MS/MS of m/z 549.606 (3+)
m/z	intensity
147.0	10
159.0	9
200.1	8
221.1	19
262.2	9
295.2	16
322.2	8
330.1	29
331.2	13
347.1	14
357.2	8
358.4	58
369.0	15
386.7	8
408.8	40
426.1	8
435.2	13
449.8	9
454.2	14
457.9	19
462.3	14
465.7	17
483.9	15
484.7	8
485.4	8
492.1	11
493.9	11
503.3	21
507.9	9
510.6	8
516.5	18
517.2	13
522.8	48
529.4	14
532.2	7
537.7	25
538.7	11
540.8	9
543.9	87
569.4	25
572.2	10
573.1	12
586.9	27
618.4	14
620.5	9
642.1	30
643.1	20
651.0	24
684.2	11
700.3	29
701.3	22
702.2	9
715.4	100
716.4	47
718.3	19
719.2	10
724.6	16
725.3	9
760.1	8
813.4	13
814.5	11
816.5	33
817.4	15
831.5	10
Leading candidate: QAM[Oxidation]QDAGLTPDKIDK
Match probability: 99%
Theoretical neutral mass: 1645.7981 Da; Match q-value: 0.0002; From protein: Chaperone protein DnaK (dnaK, B8I305); Protein positions: 293-307; Protein's organism: Ruminiclostridium cellulolyticum; Stretches of unproven order: K12-I13
Peak identities:
mz,ion
147.0,y1
200.1,b2
262.2,y2
347.1,b3
357.2,y3-H2O
358.4,y6++
408.8,y7++
493.9,y9++
503.3,y4
529.4,y10++
543.9,parent-H2O+++
573.1,b5-NH3 or b11++
586.9,y11++
618.4,y5
651.0,y12++
715.4,y6
716.4,y6 iso1
718.3,b7
719.2,b7 iso1
724.6,y13++
760.1,y14++
816.5,y7
817.4,y7 iso1
831.5,b8

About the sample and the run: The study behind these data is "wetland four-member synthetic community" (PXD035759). Experimental condition: organism: Ruminiclostridium cellulolyticum + Desulfovibrio vulgaris + Methanospirillum hungatei + Methanosaeta concilii; strain: H10 + Hildenborough + JF-1 + GP6; material: cells (quad-culture cell pellet); medium: modified VM medium with 10 g/L cellulose. Proteolytic enzyme: trypsin. Which instrument and fragmentation? LTQ Orbitrap Elite and HCD. MS2 resolution: low (0.5 m/z tolerance).